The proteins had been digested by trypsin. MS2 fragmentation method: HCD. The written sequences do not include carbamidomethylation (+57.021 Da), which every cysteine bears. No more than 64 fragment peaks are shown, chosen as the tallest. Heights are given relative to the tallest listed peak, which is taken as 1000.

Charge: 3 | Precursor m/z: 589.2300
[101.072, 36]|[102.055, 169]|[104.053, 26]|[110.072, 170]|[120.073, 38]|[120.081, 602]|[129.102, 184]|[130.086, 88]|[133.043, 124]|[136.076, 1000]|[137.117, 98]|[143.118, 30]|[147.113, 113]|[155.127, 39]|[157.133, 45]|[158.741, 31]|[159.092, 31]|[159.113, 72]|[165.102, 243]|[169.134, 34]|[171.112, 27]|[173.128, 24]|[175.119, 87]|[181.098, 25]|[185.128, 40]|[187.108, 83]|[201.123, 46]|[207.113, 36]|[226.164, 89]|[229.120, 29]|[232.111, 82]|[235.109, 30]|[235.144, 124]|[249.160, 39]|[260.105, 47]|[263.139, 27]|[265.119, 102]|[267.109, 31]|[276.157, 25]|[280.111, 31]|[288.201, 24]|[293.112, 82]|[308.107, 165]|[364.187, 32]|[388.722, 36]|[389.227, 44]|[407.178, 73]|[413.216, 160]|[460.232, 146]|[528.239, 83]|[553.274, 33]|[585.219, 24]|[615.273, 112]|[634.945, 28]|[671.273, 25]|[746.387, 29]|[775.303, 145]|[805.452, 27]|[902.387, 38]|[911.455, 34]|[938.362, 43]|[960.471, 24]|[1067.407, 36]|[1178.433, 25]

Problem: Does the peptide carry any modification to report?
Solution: Yes, as follows: deamidation on N10.

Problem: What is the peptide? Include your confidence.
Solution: FCVYEEYCSN[Deamidated]HEK
Conf.: probable
Close rivals: n/a

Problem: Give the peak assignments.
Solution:
| m/z | ion |
|---|---|
| 102.06 | imm(E) |
| 110.07 | imm(H) |
| 120.08 | imm(F) |
| 129.10 | y1-H2O |
| 130.09 | y1-NH3 |
| 133.04 | imm(C(cam)) |
| 136.08 | imm(Y) |
| 147.11 | y1 |
| 207.11 | y3++ |
| 232.11 | internal CV-CO |
| 235.14 | internal VY-CO |
| 260.11 | internal CV |
| 263.14 | internal VY |
| 265.12 | internal YE-CO |
| 267.11 | internal HE |
| 276.16 | y2 |
| 280.11 | a2 |
| 293.11 | internal YE |
| 308.11 | b2 |
| 407.18 | b3 |
| 413.22 | y3 |
| 528.24 | y4 |
| 585.22 | internal YEEY |
| 615.27 | y5 |
| 775.30 | y6 |
| 938.36 | y7 |
| 1067.41 | y8 |
| 1178.43 | y9-H2O |